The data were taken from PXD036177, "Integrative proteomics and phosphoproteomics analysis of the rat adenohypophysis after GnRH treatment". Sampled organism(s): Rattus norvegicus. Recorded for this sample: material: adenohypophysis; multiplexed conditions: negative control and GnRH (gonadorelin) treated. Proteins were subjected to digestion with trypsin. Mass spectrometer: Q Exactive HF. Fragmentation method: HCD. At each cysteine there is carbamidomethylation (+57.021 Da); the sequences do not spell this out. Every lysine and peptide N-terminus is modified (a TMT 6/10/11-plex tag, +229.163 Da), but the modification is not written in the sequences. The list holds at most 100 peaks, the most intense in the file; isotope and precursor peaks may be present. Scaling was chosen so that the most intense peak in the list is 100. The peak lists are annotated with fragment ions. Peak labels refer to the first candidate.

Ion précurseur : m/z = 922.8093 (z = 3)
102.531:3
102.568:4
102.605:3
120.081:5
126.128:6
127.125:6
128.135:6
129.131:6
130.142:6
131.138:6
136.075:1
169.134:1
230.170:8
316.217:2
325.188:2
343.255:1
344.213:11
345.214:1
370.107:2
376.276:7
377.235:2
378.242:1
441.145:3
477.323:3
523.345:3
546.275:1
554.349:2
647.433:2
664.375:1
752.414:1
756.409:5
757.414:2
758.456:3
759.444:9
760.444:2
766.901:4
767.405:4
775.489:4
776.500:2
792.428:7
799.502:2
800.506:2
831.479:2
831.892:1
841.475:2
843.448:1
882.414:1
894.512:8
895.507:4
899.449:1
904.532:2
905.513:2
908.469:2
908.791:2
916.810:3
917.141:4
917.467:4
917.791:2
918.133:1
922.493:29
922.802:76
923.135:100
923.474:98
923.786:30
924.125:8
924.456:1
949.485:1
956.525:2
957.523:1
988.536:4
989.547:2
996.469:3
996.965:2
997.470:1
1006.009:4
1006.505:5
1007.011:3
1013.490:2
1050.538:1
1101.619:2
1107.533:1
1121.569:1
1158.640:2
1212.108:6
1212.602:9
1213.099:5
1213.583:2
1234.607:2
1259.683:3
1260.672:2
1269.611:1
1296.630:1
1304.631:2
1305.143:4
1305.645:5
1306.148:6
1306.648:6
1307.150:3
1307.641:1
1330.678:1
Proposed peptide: no confident match